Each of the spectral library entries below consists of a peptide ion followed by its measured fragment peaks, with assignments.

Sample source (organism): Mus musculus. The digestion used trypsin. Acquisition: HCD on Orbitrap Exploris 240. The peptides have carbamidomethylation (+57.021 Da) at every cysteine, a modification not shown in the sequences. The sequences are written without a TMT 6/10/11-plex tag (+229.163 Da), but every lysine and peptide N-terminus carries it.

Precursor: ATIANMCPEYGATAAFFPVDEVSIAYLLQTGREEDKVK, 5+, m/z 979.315
120.081[376] <imm F>
133.043[178] <imm C(cam)>
136.075[192] <imm Y>
169.133[142] <internal PV-CO>
173.092[69] <internal AT>
191.117[73] <internal AF-CO>
197.128[57] <internal PV>
199.107[125] <internal PE-CO>
212.103[47]
219.112[70] <internal AF>
227.102[390] <internal PE>
230.170[87] <intact tag>
244.129[88] <internal ATA>
245.128[64] <internal FP>
267.149[69]
290.150[66] <internal AAF>
312.155[101] <internal PVD>
362.170[75]
376.275[73] <y(1)+>
387.133[79] <internal CPE>
390.165[138] <internal PEY>
402.255[57] <b(2)+>
416.233[90]
416.804[74] <y(3)++>
424.746[75]
441.197[151] <internal PVDE>
447.187[95] <internal PEYG>
450.744[62]
496.248[53]
515.339[142] <b(3)+>
518.224[63] <internal PEYGA>
540.265[68] <internal PVDEV>
586.375[197] <b(4)+>
601.258[65]
609.294[81]
700.418[489] <b(5)+>
803.465[83] <a(6)+>
824.473[59] <y(10)++>
831.458[479] <b(6)+>
832.601[217] <y(3)+>
881.016[69] <y(11)++>
884.494[64] <y(19)+++>
900.482[65]
937.558[67] <y(12)++>
949.866[416] <y(21)+++>
963.494[159] <a(7)+>
974.463[54] <b(7)-NH3+>
991.489[1000] <b(7)+>
998.888[155] <y(22)+++>
1019.089[158] <y(13)++>
1054.609[232] <y(14)++>
1111.152[96] <y(15)++>
1154.667[322] <y(16)++>
1204.202[161] <y(17)++>
1217.585[220] <b(9)+>
1268.722[124] <y(18)++>
1326.235[271] <y(19)++>
1346.234[58]
1375.770[116] <y(20)++>
1380.645[54] <b(10)+>
1424.296[647] <y(21)++>
1497.830[101] <y(22)++>
1498.332[212] <y(22)++ isotope>
1571.367[53] <y(23)++>
Estimated probability: 99%

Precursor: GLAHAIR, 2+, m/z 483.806
110.071[458] <imm H>
112.087[81] <imm R-NH3>
115.086[82]
116.070[88]
117.102[522]
120.081[81]
136.076[606]
156.113[60]
158.092[160] <y(1)-NH3+>
175.119[1000] <y(1)+>
187.144[86]
194.081[134]
211.107[163]
215.138[78]
227.066[63]
228.134[120]
230.170[482] <intact tag>
233.092[99]
244.093[102]
247.107[61]
250.118[467]
271.176[145] <y(2)-NH3+>
278.113[126]
288.203[133] <y(2)+>
290.693[67]
304.689[476] <b(4)++>
322.187[128] <internal LAH>
340.208[281] <b(5)++>
372.224[72]
376.275[262]
386.259[146]
389.250[215]
400.275[143] <b(2)+>
424.716[160]
433.171[64]
441.302[125]
469.297[177]
471.312[456] <b(3)+>
479.273[64] <y(4)-NH3+>
487.307[670]
493.251[104]
504.334[156]
552.313[211]
554.385[70]
575.371[363]
580.376[71] <a(4)+>
607.293[219]
608.372[261] <b(4)+>
623.350[528]
651.415[61] <a(5)+>
679.409[229] <b(5)+>
688.454[116]
722.319[186]
737.441[83]
738.377[590]
792.495[62] <b(6)+>
808.479[331]
809.477[460]
811.487[229]
812.486[239]
833.352[74]
849.410[188]
851.361[100]
866.439[110]
Estimated probability: 98%

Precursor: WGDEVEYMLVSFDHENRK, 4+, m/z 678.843
110.071[165] <imm H>
119.049[51]
120.081[110] <imm F>
136.076[1000] <imm Y>
171.113[50]
185.165[54]
199.108[50]
217.137[74] <internal ML-CO>
219.113[46]
230.170[267] <intact tag>
245.131[46] <internal ML>
265.118[49] <internal EY-CO>
267.117[76] <internal YM-CO>
293.113[47] <internal EY>
295.111[60] <internal YM>
323.713[46] <y(3)++>
344.233[82]
376.275[250] <y(1)+>
416.250[47] <b(1)+>
448.250[61] <y(5)-NH3++>
456.764[636] <y(5)++>
467.272[78]
471.312[44]
489.359[122]
514.277[76] <y(6)++>
523.813[122]
570.381[108]
587.811[151] <y(7)++>
588.297[306] <b(3)+>
590.407[114]
597.347[93]
622.322[46] <y(8)-H2O++>
622.815[82] <y(8)-NH3++>
629.393[66] <y(3)-NH3+>
631.327[623] <y(8)++>
632.362[54]
640.863[89]
646.420[45] <y(3)+>
672.351[82] <y(9)-NH3++>
680.861[698] <y(9)++>
687.460[295]
689.345[100] <a(4)+>
705.413[72]
707.440[178]
717.340[710] <b(4)+>
728.892[64] <y(10)-NH3++>
737.403[499] <y(10)++>
754.919[147]
755.422[154]
788.415[97] <a(5)+>
788.508[62]
802.925[246] <y(11)++>
816.408[413] <b(5)+>
840.944[72]
841.444[116]
884.454[94] <y(12)++>
912.520[61] <y(5)+>
917.456[90] <a(6)+>
945.451[969] <b(6)+>
1080.519[71] <a(7)+>
1108.514[316] <b(7)+>
1206.604[44]
1239.555[105] <b(8)+>
1261.649[63] <y(8)+>
Estimated probability: 99%

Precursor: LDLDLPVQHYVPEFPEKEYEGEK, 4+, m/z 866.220
110.071[781] <imm H>
120.081[202] <imm F>
136.075[134] <imm Y>
169.134[45] <internal PV-CO>
175.119[43]
197.128[54] <internal PV>
227.102[78] <internal PE>
230.170[338] <intact tag>
301.129[93] <internal HY>
325.186[97] <internal PVQ>
343.254[50] <b(1)+>
374.171[47] <internal PEF>
376.275[207] <y(1)+>
382.187[86]
400.198[53] <internal HYV>
448.768[82]
458.281[89] <b(2)+>
473.328[181]
530.349[230]
562.339[117] <y(3)+>
587.824[62]
588.326[92]
608.865[60]
616.863[61]
617.382[208]
630.860[289] <b(9)++>
670.873[46] <y(7)++>
686.393[475] <b(4)+>
695.368[74]
695.869[75]
698.395[99]
712.392[115] <b(10)++>
730.886[181]
731.388[187]
761.925[44] <b(11)++>
764.450[117]
783.923[250] <y(9)++>
787.429[119]
799.475[625] <b(5)+>
830.946[52]
831.447[67]
833.985[51]
857.455[191] <y(10)++>
896.530[64] <b(6)+>
921.981[45] <y(11)++>
945.472[52]
945.973[66]
954.976[85]
970.000[47]
970.505[1000] <y(12)++>
995.597[204] <b(7)+>
1020.038[163] <y(13)++>
1046.029[48]
1095.659[47] <a(8)+>
1101.567[75] <y(14)++>
1123.654[404] <b(8)+>
1148.069[69]
1174.638[47]
1176.077[50]
1378.676[44]
1566.845[61] <y(9)+>
1782.878[59]
1783.882[79]
1785.890[70]
Estimated probability: 99%